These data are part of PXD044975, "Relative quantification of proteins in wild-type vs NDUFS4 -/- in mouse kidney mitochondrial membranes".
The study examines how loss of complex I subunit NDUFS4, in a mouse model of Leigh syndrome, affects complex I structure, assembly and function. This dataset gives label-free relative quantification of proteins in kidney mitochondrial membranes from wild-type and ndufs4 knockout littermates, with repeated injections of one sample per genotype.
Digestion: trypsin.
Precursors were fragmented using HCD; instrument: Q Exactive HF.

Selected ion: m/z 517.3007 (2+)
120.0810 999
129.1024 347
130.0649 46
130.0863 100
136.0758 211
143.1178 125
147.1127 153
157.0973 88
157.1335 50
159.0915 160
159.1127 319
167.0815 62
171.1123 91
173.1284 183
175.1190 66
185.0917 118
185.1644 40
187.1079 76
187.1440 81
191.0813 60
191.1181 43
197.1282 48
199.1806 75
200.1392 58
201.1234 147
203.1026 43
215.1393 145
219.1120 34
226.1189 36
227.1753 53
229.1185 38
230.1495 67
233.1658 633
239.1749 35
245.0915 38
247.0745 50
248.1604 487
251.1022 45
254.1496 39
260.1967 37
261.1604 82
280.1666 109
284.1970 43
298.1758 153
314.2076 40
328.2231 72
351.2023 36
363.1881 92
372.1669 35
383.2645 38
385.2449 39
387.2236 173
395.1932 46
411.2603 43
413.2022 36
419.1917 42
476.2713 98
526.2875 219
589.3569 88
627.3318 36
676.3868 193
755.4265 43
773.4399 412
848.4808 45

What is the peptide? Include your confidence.
LFPSLLDTK (near certain, 99%)

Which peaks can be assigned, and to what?
immonium F = 120.0810, y1-H2O = 129.1024, y1-NH3 = 130.0863, y1 = 147.1127, internal-PS-CO = 157.0973, internal-PS-H2O = 167.0815, internal-SL-CO = 173.1284, internal-PS = 185.0917, internal-LL-CO = 199.1806, internal-SL = 201.1234, internal-LL = 227.1753, internal-LD = 229.1185, y2-H2O = 230.1495, a2 = 233.1658, y2 = 248.1604, b2 = 261.1604, internal-PSL-H2O = 280.1666, internal-PSL = 298.1758, internal-SLL = 314.2076, y3 = 363.1881, y7²⁺ = 387.2236, internal-PSLL = 411.2603, y4 = 476.2713, internal-PSLLD = 526.2875, y5 = 589.3569, internal-PSLLDT = 627.3318, y6 = 676.3868, y7-H2O = 755.4265, y7 = 773.4399

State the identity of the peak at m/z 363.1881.
Ion y3 is the peak at m/z 363.1881: the last 3 residues (DTK), charge 1+.

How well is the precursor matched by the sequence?
The error is +1.3 ppm relative to the theoretical m/z of 517.3001.

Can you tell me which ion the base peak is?
m/z 120.0810 is due to immonium F, that is, the immonium ion of phenylalanine.

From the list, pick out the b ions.
b2.